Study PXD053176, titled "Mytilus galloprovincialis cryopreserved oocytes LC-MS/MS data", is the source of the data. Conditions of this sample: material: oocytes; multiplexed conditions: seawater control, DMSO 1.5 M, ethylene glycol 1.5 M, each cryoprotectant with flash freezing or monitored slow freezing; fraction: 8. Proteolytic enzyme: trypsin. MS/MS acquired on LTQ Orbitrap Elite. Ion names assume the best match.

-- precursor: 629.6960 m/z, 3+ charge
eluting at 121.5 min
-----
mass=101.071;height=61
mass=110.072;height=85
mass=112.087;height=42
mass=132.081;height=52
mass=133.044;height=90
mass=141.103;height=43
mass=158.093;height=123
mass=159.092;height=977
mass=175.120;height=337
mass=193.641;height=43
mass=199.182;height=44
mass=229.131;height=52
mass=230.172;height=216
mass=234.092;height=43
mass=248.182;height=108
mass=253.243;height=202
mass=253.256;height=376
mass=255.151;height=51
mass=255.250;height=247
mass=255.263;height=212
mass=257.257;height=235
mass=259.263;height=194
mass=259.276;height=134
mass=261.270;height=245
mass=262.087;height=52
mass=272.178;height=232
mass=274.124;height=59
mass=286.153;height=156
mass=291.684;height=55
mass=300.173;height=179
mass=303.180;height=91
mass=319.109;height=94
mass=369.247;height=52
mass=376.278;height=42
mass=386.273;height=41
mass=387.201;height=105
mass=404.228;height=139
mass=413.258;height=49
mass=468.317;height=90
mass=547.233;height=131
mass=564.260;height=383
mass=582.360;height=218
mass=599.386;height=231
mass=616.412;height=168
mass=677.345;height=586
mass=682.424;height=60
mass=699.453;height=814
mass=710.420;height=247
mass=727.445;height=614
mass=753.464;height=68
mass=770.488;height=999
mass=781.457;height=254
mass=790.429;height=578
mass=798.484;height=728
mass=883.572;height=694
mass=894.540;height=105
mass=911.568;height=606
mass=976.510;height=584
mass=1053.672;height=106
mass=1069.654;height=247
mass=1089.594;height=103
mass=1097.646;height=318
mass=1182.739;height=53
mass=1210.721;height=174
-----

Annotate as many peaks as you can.
101.071,immonium Q
112.087,immonium R-NH3
133.044,immonium C(cam)
158.093,y_1-NH3
159.092,immonium W
175.120,y_1
193.641,b_1++
229.131,y_2-NH3
230.172,intact tag
234.092,int(C[Carbamidomethyl]T-CO)
262.087,int(C[Carbamidomethyl]T)
272.178,int(IW-CO)
274.124,int(LC[Carbamidomethyl])
286.153,y_3-NH3
291.684,b_3-NH3++
300.173,int(IW)
303.180,y_3
319.109,int(C[Carbamidomethyl]TG)
386.273,b_1
387.201,y_4-NH3
404.228,y_4
413.258,int(IWL)
468.317,b_2-NH3
547.233,y_5-NH3
564.260,y_5
582.360,b_3-NH3
599.386,b_3
677.345,y_6
699.453,a_4
710.420,b_4-NH3
727.445,b_4
770.488,a_5
781.457,b_5-NH3
790.429,y_7
798.484,b_5
883.572,a_6
894.540,b_6-NH3
911.568,b_6
976.510,y_8
1069.654,a_7
1089.594,y_9
1097.646,b_7

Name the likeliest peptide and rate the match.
{"[TMT6plex]-RVNQAIWLLC[Carbamidomethyl]TGAR": "almost certain"}

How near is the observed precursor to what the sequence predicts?
The error is +7.9 ppm relative to the theoretical m/z of 629.6910.

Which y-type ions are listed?
y1, y3, y4, y5, y6, y7, y8 and y9.

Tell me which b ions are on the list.
b1, b3, b4, b5, b6 and b7.

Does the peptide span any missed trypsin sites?
1: after R1.